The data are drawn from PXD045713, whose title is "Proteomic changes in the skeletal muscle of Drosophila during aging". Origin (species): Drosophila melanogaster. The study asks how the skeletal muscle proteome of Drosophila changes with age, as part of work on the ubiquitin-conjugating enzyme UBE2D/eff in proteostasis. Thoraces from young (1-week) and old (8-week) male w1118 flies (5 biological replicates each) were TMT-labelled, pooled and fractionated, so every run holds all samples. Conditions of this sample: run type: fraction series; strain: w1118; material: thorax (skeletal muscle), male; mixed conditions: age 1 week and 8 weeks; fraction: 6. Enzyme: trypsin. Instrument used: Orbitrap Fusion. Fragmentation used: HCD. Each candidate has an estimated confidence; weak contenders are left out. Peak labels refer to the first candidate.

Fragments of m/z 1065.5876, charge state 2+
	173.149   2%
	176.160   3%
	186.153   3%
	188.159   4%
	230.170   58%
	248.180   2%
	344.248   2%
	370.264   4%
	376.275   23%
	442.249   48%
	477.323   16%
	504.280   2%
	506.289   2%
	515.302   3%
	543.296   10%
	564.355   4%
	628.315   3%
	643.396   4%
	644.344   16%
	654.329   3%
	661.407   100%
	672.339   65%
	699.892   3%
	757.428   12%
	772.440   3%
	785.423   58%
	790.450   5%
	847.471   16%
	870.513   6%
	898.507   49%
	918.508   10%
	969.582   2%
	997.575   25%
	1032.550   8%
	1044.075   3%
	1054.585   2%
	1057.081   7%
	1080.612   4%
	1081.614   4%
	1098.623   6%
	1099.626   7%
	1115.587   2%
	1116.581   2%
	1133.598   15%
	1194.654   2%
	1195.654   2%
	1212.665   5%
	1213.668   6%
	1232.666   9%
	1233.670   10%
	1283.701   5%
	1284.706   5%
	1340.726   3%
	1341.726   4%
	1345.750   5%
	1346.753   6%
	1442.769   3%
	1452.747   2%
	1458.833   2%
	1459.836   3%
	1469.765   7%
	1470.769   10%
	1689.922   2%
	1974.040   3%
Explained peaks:
m/z 376.275: y1
m/z 477.323: y2
m/z 564.355: y3
m/z 661.407: y4
m/z 790.450: y5
m/z 847.471: y6
m/z 918.508: y7
m/z 1032.550: y8
m/z 1133.598: y9
m/z 1232.666: y10
m/z 1345.750: y11
m/z 1458.833: y12
m/z 442.249: b2
m/z 543.296: b3
m/z 672.339: b4
m/z 785.423: b5
m/z 898.507: b6
m/z 997.575: b7
m/z 1098.623: b8
m/z 1212.665: b9
m/z 1283.701: b10
m/z 1340.726: b11
m/z 1469.765: b12
m/z 643.396: y4-H2O
m/z 772.440: y5-H2O
m/z 1115.587: y9-H2O
m/z 1116.581: y9-NH3
m/z 654.329: b4-H2O
m/z 1080.612: b8-H2O
m/z 1194.654: b9-H2O
m/z 1452.747: b12-NH3
m/z 515.302: a3
m/z 644.344: a4
m/z 757.428: a5
m/z 870.513: a6
m/z 969.582: a7
m/z 1057.081: precursor-NH3++
m/z 230.170: intact tag
m/z 1081.614: b8-H2O M+1
m/z 1099.626: b8 M+1
m/z 1195.654: b9-H2O M+1
m/z 1213.668: b9 M+1
m/z 1233.670: y10 M+1
m/z 1284.706: b10 M+1
m/z 1341.726: b11 M+1
m/z 1346.753: y11 M+1
m/z 1459.836: y12 M+1
m/z 1470.769: b12 M+1
Candidate: [TMT6plex]-PDTEIIVTNAGEPSTK[TMT6plex] (confidence 99%)
Molecular formula: C87[13C]8H158N20[15N]2O32 | Explained intensity: 94% | Backbone bonds with an ion: 14 of 15 | Source protein: BcDNA.GH08860 (Tps1, Q9Y119) | Location: 2-17 | Taxon: Drosophila melanogaster